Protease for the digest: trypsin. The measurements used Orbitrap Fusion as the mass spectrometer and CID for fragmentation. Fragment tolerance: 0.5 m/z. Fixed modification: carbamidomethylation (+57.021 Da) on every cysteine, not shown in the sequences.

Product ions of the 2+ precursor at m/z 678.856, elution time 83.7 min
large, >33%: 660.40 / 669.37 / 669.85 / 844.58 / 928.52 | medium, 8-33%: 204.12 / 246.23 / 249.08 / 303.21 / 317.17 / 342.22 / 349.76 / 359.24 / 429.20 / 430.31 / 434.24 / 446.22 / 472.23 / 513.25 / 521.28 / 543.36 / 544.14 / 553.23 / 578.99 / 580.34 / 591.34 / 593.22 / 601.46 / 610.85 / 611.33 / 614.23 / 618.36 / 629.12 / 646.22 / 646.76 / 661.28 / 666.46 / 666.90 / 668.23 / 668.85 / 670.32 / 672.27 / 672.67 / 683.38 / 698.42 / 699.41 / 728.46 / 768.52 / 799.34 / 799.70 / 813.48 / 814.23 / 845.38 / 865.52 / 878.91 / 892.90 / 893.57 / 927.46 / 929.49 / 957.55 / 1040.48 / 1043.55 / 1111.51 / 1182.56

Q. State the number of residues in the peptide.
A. 13 residues in total.

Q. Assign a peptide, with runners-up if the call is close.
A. AELDEANALLAAR (confidence 0.99)

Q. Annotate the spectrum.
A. 669.85: precursor-H2O++ | 928.52: y9 | 430.31: y4 | 578.99: y11++ | 317.17: y3 | 1043.55: y10 | 728.46: y7 | 543.36: y5 | 799.34: y8 | 1040.48: b10 | 927.46: b9 | 246.23: y2 | 929.49: y9 isotope | 1111.51: b11 | 429.20: b4 | 611.33: b6-H2O | 1182.56: b12

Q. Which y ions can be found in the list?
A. y2, y3, y4, y5, y7, y8, y9, y10 and y11.

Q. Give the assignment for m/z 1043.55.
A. m/z: 1043.55 | Ion: y10 | Description: the last 10 residues (DEANALLAAR), charge 1+